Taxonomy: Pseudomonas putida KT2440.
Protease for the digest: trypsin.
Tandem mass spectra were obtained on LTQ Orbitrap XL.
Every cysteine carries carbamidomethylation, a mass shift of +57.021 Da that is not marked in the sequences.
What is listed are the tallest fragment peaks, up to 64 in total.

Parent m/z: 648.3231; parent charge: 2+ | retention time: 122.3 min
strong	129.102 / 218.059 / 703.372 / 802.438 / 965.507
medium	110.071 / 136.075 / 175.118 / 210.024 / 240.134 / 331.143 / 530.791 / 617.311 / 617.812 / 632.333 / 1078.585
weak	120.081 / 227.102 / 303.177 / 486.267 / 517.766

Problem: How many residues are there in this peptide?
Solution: Peptide length = 11 residues.

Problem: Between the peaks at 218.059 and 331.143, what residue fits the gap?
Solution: The gap is 113.084, which matches leucine or isoleucine (L/I), residue mass 113.084.

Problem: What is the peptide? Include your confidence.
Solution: GCLYVASLEQR (confident)

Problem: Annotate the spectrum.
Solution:
136.075,immonium Y
175.118,y1
218.059,b2
303.177,y2
331.143,b3
530.791,y9-H2O^2
632.333,y5
703.372,y6
802.438,y7
965.507,y8
1078.585,y9

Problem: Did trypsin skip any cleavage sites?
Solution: None.

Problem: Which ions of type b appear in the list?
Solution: b2 and b3.

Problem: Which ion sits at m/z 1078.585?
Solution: m/z 1078.585 is due to y9, that is, the last 9 residues (LYVASLEQR), charge 1+.